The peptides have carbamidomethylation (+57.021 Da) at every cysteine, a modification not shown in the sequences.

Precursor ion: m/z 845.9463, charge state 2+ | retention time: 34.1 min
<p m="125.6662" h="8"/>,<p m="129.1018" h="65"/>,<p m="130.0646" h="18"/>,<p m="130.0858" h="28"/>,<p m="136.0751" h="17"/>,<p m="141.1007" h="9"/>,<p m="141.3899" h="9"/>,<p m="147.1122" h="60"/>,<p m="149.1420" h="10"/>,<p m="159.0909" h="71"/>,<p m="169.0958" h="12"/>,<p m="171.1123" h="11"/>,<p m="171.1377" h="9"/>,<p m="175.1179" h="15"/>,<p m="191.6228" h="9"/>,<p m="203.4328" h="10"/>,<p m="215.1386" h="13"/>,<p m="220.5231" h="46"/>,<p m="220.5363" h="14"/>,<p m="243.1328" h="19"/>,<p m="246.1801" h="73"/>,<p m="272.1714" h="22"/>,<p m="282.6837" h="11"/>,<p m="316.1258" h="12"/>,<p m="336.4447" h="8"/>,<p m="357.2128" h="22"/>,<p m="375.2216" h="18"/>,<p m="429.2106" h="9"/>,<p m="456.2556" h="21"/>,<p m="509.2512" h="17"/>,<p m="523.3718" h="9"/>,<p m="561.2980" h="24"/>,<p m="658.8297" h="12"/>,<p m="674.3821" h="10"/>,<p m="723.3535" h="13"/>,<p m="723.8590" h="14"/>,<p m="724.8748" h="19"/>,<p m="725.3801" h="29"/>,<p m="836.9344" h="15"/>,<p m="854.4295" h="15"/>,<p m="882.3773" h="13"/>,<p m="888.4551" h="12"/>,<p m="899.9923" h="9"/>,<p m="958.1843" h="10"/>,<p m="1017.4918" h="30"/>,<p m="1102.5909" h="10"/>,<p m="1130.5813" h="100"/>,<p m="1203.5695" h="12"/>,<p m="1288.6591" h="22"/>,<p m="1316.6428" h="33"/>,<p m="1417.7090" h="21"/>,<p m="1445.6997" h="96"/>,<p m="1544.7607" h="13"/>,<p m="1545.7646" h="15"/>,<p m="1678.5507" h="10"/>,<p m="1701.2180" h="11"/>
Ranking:
1) IEGRPTAEYLWEVK, 0.99
PTMs: none | Chemical formula: C78H119N19O23 | Intensity explained: 75% | Bond coverage: 9 of 13 | Order taken from the database: I1-E2, G3-R4, P5-A7
Assignments: y1-18 = 129.1018, y1-17 = 130.0858, imm. Y = 136.0751, y1 = 147.1122, imm. W = 159.0909, a2 = 215.1386, b2 = 243.1328, y2 = 246.1801, internal-WE = 316.1258, y3-18 = 357.2128, y3 = 375.2216, internal-LWE = 429.2106, b4 = 456.2556, b9(2+) = 509.2512, y4 = 561.2980, b11(2+) = 658.8297, y5 = 674.3821, b12(2+) = 723.3535, b12(2+) M+1 = 723.8590, y12(2+) = 724.8748, b7 = 725.3801, p-18(2+) = 836.9344, b8 = 854.4295, b9 = 1017.4918, b10 = 1130.5813, a11 = 1288.6591, b11 = 1316.6428, a12 = 1417.7090, b12 = 1445.6997, b13 = 1544.7607, b13 M+1 = 1545.7646

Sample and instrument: Proteolysis was carried out with trypsin.